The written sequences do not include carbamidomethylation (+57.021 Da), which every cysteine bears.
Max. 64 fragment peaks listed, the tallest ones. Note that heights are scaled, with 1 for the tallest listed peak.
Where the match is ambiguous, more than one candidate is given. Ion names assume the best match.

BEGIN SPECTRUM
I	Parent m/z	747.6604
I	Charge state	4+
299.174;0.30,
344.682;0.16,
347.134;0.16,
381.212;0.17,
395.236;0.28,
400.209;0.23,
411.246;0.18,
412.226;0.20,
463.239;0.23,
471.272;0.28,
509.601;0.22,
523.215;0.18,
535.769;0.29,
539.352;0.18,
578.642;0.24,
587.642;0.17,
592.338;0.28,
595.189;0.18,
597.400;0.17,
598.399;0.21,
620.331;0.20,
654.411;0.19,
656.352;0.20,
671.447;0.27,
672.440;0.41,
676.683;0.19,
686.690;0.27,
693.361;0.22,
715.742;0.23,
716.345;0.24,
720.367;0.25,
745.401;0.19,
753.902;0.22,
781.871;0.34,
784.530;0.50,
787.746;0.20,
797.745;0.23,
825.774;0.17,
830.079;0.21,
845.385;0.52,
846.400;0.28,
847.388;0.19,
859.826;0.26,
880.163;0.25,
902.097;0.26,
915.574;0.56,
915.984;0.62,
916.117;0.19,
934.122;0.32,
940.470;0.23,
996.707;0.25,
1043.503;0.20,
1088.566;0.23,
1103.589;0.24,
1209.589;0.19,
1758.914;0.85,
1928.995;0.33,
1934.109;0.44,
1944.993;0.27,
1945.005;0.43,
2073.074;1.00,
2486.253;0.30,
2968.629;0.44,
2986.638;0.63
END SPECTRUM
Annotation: {"y_6": 671.447, "y_7": 784.530, "y_8": 915.574, "b_5": 716.345, "b_6": 845.385, "b_14": 1758.914, "b_16": 1945.005, "b_17": 2073.074, "y_5-NH3": 597.400, "y_6-NH3": 654.411, "b_12-H2O 2+": 753.902, "int IGQ": 299.174}
Likeliest peptide: FWRPEEPLEAIRPHVSQMIGQIILK
P(correct): 0.90
Alternatives: -
Modified residues: none | Precursor error: -3.0 ppm | Bond coverage: 7 of 24 | Protein's organism: Mus musculus

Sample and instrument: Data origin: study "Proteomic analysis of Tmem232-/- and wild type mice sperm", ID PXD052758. Species sampled: Mus musculus. Sample details: material: sperm from caudal epididymis; time: 8 weeks old; multiplexed genotypes: Tmem232 knockout and wild type. The protease used was trypsin. The peptides were measured on timsTOF Pro. Note that fragments of known charge are reported as if singly charged.